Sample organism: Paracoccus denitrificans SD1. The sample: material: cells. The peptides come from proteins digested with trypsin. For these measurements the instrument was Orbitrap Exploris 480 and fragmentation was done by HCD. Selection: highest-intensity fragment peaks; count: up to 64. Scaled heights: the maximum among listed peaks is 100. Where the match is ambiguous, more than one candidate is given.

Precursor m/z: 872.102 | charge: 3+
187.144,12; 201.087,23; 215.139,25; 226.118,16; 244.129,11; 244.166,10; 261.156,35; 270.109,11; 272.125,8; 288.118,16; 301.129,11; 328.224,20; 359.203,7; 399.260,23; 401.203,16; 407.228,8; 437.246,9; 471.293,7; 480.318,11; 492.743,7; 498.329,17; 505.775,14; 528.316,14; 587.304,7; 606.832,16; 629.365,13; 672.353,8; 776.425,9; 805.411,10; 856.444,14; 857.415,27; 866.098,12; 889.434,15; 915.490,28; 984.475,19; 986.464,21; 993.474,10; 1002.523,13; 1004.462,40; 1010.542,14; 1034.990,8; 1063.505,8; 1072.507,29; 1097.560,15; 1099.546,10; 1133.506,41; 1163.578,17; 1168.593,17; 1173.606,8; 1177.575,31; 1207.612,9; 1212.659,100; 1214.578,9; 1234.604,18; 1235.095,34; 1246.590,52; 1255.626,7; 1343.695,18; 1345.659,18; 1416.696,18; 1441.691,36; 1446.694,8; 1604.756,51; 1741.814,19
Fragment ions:
261.156,y2
471.293,y4
528.316,y5
629.365,y6
776.425,y7
437.246,y8^2+
1010.542,y9
505.775,y9^2+
1173.606,y10
587.304,y10^2+
1446.694,y13
1207.612,y22^2+
805.411,y22^3+
201.087,b2
272.125,b3
984.475,b9
492.743,b9^2+
1097.560,b10
1168.593,b11
1255.626,b12
1441.691,b14
1604.756,b15
1741.814,b16
993.474,b18^2+
1072.507,b20^2+
1177.575,b22^2+
1234.604,b23^2+
1163.578,y21-NH3^2+
1034.990,b19-H2O^2+
1063.505,b20-H2O^2+
244.129,a3
866.098,p-H2O^3+
301.129,int YH
1235.095,b23^2+ isotope
Candidate sequences:
#1 AEAEALRDQIASGEYHPFTGPLNK | 99%
Modifications: none
Formula: C115H176N32O38
Monoisotopic mass: 2613.2823 Da
Matched intensity: 46%
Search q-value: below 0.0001
From protein: Nucleoside-binding protein (Pden_1766, A1B2W9)
Position in protein: 301-324
Species: Paracoccus denitrificans
Observed mass: 2613.284 Da
Stretches of unproven order: A1-E2, E4-Q9, G13-E14, P21-L22
Probably co-isolated: GTEIMPLSPGTTSLPSR, charge 2, m/z 872.45; its peaks: b3 288.118, y3 359.203, b4 401.203, y9 915.490, y10 1002.523, y12 1212.659, y13 1343.695